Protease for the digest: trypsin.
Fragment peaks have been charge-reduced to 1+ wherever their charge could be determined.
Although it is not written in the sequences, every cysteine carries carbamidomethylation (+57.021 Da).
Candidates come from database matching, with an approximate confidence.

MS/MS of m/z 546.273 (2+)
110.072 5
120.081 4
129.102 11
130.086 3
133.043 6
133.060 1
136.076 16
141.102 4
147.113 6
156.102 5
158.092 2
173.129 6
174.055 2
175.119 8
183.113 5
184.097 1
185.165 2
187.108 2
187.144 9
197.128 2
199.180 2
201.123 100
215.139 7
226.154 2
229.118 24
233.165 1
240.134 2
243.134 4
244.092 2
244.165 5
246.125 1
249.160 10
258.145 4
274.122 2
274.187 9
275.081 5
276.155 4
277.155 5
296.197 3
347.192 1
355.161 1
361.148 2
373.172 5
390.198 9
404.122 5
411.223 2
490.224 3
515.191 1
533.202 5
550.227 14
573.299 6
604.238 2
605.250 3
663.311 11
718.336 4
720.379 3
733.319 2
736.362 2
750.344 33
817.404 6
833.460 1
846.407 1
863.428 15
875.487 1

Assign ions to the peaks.
ion	m/z
y1	147.113
y2	276.155
y3	390.198
y4	550.227
y5	663.311
y6	750.344
y7	863.428
b2	229.118
y1-H2O	129.102
y1-NH3	130.086
y2-H2O	258.145
y3-NH3	373.172
y4-NH3	533.202
y6-NH3	733.319
y7-NH3	846.407
b4-H2O	411.223
a2	201.123
int NE	244.092
int LC-CO	246.125
int LC	274.122
int CN	275.081
int CNE	404.122
immonium C(cam)	133.043

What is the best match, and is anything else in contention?
DIISLCNEK
ID confidence: very strong

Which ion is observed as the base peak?
The peak at m/z 201.123 comes from a2, that is, the first 2 residues (DI), charge 1+, minus CO.